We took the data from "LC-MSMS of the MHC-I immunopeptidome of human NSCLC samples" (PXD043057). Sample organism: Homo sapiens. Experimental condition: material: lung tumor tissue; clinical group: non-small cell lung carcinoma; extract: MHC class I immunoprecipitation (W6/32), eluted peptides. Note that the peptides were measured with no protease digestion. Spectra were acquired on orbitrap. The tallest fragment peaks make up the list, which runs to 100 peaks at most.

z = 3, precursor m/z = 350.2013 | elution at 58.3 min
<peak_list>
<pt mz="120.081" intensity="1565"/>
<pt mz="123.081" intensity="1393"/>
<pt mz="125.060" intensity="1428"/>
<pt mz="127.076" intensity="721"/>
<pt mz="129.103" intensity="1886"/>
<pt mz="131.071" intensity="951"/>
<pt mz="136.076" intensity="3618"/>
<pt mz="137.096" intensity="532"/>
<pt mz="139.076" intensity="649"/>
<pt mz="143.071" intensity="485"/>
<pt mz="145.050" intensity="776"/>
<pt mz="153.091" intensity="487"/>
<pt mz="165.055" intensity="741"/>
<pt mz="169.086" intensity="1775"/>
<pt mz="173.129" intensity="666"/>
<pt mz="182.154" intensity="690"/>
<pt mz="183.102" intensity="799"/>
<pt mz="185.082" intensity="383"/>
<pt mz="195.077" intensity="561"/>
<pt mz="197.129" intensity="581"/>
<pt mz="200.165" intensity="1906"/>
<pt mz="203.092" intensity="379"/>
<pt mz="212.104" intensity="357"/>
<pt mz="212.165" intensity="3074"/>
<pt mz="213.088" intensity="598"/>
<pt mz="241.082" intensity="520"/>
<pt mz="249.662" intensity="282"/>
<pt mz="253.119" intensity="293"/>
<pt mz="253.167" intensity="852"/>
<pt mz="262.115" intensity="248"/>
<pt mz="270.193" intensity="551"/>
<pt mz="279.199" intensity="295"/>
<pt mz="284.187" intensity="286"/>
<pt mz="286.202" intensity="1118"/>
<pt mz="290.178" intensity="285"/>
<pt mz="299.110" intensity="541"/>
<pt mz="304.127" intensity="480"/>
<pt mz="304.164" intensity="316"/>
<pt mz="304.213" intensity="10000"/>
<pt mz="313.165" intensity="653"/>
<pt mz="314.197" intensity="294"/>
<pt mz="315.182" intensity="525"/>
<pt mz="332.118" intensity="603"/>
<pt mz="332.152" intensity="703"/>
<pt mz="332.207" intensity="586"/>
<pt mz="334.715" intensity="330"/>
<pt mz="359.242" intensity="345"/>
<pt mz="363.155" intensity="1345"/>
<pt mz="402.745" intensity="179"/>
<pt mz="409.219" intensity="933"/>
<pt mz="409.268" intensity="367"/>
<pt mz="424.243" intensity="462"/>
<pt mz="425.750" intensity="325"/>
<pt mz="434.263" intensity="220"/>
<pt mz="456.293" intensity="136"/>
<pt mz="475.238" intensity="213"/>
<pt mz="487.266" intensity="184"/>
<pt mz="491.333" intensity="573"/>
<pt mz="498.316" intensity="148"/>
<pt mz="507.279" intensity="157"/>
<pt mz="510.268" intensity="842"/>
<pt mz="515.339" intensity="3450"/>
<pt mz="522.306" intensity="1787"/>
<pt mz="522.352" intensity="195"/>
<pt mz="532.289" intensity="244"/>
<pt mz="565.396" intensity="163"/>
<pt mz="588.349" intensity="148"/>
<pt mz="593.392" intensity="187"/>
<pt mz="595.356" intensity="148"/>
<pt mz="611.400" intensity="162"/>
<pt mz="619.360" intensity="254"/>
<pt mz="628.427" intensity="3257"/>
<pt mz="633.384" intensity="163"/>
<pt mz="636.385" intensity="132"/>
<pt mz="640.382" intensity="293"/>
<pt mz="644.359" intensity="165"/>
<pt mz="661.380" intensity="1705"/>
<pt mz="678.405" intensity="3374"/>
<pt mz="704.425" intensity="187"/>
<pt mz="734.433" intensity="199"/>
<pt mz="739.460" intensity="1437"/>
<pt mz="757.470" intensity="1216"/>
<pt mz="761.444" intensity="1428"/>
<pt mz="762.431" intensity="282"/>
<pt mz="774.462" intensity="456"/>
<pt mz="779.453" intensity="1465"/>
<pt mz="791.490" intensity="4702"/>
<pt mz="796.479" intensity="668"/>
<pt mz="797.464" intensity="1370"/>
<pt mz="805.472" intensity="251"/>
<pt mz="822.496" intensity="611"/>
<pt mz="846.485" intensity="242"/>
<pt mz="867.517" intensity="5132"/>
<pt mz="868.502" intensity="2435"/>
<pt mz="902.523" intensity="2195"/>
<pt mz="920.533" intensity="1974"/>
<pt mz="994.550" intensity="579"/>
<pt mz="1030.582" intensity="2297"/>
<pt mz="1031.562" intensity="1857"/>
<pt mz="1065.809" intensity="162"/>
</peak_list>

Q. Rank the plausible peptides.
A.
#1 QELRLRAY (high, 99%)

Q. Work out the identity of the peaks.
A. 136.08 (Imm-Y); 241.08 (b(2)-NH3); 253.12 (y(2)); 409.22 (y(3)); 425.75 (b(7)-NH3^2); 434.26 (b(7)^2); 510.27 (b(4)-NH3); 522.31 (y(4)); 640.38 (b(5)); 661.38 (y(5)-NH3); 678.41 (y(5)); 774.46 (y(6)-NH3); 779.45 (b(6)-NH3); 791.49 (y(6)); 796.48 (b(6)); 867.52 (b(7)); 902.52 (y(7)-H2O); 920.53 (y(7))

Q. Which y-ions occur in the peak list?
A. y2, y3, y4, y5, y6 and y7.